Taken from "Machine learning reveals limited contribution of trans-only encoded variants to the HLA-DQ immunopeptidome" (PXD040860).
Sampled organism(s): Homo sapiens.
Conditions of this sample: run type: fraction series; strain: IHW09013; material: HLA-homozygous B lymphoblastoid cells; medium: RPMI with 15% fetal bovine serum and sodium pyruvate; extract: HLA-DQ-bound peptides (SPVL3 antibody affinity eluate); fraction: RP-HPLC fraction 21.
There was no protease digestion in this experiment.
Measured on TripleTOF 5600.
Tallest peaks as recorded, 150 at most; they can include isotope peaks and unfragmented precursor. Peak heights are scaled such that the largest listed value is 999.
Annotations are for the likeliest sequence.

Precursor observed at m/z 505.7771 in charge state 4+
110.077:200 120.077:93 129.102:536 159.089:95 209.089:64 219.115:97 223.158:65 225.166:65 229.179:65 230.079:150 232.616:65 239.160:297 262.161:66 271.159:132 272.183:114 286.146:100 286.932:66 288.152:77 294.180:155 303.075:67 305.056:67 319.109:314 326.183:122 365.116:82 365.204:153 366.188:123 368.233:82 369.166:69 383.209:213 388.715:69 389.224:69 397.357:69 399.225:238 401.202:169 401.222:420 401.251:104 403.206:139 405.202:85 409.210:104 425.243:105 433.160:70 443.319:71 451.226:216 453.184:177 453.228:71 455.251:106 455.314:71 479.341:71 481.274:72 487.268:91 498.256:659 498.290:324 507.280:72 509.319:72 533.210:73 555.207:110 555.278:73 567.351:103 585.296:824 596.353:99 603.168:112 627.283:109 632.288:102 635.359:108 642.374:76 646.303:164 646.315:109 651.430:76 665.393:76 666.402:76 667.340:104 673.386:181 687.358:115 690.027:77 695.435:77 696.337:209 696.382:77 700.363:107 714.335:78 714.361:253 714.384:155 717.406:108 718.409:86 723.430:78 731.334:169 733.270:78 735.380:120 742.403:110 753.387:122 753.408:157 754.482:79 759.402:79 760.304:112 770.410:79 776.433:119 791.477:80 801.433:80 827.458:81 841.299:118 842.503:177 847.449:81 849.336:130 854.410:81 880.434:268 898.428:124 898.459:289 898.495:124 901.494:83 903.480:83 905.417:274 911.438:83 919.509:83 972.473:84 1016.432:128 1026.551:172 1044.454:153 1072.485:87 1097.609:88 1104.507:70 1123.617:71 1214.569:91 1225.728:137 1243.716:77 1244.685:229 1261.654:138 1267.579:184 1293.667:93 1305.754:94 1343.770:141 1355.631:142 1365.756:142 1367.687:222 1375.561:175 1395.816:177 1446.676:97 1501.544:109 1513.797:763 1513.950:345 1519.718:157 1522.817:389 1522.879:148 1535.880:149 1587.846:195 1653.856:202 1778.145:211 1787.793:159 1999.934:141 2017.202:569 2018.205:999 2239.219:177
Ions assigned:
401.22: y3 +ERP
498.26: y4 +P
585.30: y5 +S
714.36: y6 +E
898.46: y8 +AL
1026.55: y9 +K
1097.61: y10 +A
1244.69: y11 +F
129.10: b2++ +KK
776.43: b6
388.72: b6++
1522.82: b13
383.21: y3-H2O
696.34: y6-H2O
405.20: y7-H2O++
880.43: y8-H2O
368.23: b3-H2O
596.35: b5-NH3
759.40: b6-NH3
753.41: b13-NH3++
801.43: b14-H2O++
401.20: int. ALES
Candidates, best first: {"KKELNYFAKALESPERP": "99%"}
Modified residues: none
Molecular formula: C92H146N24O27
Theoretical neutral mass: 2019.0789 Da
Bonds covered: 9 of 16
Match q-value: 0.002
Taxon: Homo sapiens
Precursor neutral mass: 2019.079 Da